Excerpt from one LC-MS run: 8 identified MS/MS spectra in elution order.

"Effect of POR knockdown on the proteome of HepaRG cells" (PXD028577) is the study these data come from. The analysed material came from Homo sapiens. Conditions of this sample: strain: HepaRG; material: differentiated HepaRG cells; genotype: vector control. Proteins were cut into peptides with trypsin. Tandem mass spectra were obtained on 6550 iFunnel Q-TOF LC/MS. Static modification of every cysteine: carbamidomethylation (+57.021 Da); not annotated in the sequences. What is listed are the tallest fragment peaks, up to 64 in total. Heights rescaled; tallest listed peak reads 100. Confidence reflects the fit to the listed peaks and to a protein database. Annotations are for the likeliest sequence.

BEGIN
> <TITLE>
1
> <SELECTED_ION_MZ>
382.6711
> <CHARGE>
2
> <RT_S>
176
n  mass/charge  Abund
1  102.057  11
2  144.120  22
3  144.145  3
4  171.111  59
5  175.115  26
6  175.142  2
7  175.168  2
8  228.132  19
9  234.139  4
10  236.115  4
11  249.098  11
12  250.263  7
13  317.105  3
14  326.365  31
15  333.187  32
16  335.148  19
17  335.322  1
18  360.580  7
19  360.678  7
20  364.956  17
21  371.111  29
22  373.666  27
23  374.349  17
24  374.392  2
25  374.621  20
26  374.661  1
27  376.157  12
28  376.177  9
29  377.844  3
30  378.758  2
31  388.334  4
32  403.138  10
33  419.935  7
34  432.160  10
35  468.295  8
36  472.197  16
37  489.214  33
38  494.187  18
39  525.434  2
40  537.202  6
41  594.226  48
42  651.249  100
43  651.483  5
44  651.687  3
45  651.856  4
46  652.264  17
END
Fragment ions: 175.12 y1+; 335.15 y2+; 537.20 y4+; 594.23 y5+; 651.25 y6+; 171.11 b2+; 228.13 b3+; 432.16 y3-H2O+; 373.67 precursor-H2O++; 317.11 int(GGSD)
Peptide call: LGGSDCR
Posterior probability: 98%

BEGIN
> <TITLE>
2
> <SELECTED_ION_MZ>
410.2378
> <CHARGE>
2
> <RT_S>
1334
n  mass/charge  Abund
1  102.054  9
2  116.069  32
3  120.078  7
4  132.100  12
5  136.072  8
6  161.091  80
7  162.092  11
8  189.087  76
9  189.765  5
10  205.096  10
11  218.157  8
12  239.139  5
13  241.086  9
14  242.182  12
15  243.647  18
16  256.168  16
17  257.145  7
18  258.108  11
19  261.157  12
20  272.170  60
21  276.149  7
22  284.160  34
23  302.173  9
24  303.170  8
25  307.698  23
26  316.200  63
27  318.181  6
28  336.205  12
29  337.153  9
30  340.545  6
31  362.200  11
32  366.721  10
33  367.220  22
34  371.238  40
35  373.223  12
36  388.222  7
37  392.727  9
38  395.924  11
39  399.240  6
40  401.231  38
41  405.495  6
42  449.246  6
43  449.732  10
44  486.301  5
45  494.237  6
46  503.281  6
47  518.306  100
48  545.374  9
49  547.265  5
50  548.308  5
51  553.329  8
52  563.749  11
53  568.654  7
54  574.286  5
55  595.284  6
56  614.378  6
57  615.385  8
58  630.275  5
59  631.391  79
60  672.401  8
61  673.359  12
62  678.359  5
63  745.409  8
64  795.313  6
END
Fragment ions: 272.17 y2+; 371.24 y3+; 518.31 y4+; 631.39 y5+; 316.20 y5++; 366.72 y6++; 189.09 b2+; 302.17 b3+; 449.25 b4+; 548.31 b5+; 614.38 y5-NH3+; 284.16 b3-H2O+; 161.09 a2+; 401.23 precursor-H2O++; 261.16 int(LF)
Peptide call: STLFVPR
Posterior probability: 98%

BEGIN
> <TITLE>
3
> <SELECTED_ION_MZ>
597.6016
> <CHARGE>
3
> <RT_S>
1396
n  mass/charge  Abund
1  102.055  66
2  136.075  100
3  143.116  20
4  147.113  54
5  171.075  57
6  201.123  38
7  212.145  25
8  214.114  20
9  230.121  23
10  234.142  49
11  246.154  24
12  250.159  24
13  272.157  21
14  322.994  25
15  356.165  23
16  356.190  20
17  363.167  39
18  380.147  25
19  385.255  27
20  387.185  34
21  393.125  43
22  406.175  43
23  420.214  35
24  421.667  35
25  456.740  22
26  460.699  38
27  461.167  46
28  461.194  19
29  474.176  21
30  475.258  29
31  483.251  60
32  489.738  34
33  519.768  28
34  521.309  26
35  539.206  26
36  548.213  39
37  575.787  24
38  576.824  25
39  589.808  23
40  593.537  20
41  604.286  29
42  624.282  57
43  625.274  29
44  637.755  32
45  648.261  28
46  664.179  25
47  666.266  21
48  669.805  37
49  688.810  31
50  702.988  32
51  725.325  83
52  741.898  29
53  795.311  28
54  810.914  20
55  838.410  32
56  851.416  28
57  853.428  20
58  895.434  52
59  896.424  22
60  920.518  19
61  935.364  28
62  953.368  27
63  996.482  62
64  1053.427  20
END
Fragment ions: 147.11 y1+; 234.14 y2+; 624.28 y5+; 725.33 y6+; 363.17 y6++; 838.41 y7+; 895.43 y8+; 996.48 y9+; 380.15 b3+; 666.27 b6+; 795.31 b7+; 953.37 b9+; 489.74 y9-H2O++; 648.26 b6-H2O+; 935.36 b9-H2O+; 102.06 a1+; 272.16 int(TGL); 393.13 int(TCM); 136.08 Imm-Y
Peptide call: ESYGQTETGLTCMVSK
Posterior probability: 99%

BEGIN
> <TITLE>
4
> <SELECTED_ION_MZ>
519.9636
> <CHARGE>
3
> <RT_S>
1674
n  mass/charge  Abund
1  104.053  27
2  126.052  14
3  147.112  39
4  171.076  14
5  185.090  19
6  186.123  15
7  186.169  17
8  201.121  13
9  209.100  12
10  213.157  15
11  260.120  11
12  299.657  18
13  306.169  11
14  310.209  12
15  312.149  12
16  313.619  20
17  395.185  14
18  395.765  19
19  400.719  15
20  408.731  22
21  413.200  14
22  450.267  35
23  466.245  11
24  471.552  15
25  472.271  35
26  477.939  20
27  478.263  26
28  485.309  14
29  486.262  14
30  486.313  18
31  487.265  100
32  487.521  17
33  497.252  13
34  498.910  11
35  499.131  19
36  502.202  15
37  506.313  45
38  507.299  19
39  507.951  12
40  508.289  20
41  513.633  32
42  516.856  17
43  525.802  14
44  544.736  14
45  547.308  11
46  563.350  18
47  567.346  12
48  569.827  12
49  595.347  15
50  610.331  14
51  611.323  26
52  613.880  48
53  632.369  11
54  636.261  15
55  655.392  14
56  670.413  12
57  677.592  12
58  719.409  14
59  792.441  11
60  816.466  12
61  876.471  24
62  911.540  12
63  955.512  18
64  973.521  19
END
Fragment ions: 147.11 y1+; 876.47 y8+; 973.52 y9+; 487.27 y9++; 260.12 b3+; 472.27 b5+; 955.51 y9-H2O+; 478.26 y9-H2O++; 567.35 b6-H2O+
Peptide call: TGTVLIPGTTQLTQK
Posterior probability: 90%

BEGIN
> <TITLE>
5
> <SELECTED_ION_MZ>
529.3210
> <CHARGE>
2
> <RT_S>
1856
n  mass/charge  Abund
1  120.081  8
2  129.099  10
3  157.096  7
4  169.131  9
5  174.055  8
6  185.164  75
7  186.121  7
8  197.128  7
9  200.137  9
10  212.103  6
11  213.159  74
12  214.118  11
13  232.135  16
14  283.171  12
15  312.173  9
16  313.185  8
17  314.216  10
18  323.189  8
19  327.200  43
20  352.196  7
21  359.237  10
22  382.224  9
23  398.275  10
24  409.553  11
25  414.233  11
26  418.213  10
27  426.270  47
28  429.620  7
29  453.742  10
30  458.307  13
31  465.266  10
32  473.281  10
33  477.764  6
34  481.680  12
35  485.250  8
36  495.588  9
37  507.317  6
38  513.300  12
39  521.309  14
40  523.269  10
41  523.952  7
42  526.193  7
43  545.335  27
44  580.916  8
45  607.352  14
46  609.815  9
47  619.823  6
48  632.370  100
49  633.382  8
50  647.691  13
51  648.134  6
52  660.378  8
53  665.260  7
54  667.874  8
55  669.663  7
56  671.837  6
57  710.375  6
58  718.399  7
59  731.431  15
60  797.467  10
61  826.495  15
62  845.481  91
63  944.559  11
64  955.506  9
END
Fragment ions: 458.31 y4+; 545.34 y5+; 632.37 y6+; 731.43 y7+; 845.48 y8+; 944.56 y9+; 213.16 b2+; 327.20 b3+; 426.27 b4+; 513.30 b5+; 826.50 b8+; 414.23 y8-H2O++; 185.16 a2+; 398.28 a4+; 186.12 int(VN-CO); 214.12 int(VN); 313.19 int(VNV)
Peptide call: IVNVSSILGR
Posterior probability: 99%

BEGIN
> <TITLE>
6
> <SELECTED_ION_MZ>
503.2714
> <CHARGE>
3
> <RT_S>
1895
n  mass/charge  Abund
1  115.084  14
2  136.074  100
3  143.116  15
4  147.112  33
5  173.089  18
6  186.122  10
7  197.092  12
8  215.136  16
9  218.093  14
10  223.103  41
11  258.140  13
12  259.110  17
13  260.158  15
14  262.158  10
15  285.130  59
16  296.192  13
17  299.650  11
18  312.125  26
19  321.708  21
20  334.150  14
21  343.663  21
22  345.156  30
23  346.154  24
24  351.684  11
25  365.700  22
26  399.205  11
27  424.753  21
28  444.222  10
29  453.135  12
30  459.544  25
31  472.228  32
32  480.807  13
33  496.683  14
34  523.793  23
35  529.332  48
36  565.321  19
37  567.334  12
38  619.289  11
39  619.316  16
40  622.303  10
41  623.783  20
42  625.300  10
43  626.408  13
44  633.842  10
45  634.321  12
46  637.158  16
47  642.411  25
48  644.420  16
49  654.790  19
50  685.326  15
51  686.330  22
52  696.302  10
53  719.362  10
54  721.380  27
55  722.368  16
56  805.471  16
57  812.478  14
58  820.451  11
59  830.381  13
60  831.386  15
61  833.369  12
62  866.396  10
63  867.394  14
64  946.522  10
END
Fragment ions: 147.11 y1+; 529.33 y5+; 642.41 y6+; 321.71 y6++; 805.47 y7+; 345.16 b3+; 444.22 b4+; 866.40 b8+; 946.52 y9-NH3+; 523.79 y10-H2O++; 197.09 b2-NH3+; 685.33 b7-H2O+; 186.12 a2+; 136.07 Imm-Y
Peptide call: VNMVTASYITPALK
Posterior probability: 90%

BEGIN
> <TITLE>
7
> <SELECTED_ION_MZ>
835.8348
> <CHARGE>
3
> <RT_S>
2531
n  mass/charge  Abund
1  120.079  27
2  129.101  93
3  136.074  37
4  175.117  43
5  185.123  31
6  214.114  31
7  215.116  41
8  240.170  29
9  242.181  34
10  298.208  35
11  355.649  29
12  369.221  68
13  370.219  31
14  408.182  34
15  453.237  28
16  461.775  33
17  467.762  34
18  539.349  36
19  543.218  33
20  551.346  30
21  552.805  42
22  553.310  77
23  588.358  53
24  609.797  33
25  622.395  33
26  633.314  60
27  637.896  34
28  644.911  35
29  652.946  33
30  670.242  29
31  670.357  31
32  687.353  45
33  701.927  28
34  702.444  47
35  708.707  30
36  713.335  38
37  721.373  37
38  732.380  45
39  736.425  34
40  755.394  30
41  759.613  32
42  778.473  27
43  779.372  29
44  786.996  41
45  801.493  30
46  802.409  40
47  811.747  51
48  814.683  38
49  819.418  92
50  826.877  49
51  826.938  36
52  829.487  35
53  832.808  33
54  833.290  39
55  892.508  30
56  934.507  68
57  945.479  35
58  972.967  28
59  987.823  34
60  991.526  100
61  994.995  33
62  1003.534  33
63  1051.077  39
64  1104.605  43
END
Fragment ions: 175.12 y1+; 369.22 y3+; 934.51 y9+; 467.76 y9++; 991.53 y10+; 1104.61 y11+; 552.81 y11++; 185.12 b2+; 298.21 b3+; 588.36 b11++; 644.91 b12++; 826.94 y16-NH3++
Peptide call: ALLKPLSIPNQLLLGPGPSNLPPR
Posterior probability: 90%

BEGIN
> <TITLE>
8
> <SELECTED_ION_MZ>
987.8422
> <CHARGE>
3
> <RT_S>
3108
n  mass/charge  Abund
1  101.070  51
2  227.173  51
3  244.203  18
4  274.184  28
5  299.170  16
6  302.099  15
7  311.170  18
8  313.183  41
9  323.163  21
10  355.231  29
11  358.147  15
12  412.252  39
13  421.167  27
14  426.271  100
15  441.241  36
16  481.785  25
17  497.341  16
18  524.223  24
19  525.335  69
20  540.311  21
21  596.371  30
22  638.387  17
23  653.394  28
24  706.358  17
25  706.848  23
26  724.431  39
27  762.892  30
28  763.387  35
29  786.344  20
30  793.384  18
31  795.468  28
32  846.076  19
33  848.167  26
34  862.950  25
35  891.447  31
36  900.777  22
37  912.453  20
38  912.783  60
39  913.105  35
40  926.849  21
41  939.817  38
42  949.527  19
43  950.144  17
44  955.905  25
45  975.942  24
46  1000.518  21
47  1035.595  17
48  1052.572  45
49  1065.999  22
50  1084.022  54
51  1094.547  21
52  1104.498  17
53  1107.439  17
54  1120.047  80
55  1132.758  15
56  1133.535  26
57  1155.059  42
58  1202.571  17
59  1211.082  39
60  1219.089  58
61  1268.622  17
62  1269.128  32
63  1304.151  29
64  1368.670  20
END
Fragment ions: 274.18 y2+; 706.36 y12++; 762.89 y13++; 1084.02 y20++; 1155.06 y22++; 1219.09 y23++; 1268.62 y24++; 1304.15 y25++; 912.45 y26+++; 950.14 y27+++; 227.17 b2+; 355.23 b3+; 426.27 b4+; 525.34 b5+; 653.39 b6+; 724.43 b7+; 795.47 b8+; 497.34 a5+; 299.17 int(QAV); 313.18 int(LQA); 412.25 int(LQAV); 441.24 int(QALQ); 101.07 Imm-Q; 763.39 y13++ 13C; 912.78 y26+++ 13C; 1269.13 y24++ 13C
Peptide call: ILQAVQAAEDAAGQALQQADHTWATVVR
Posterior probability: 90%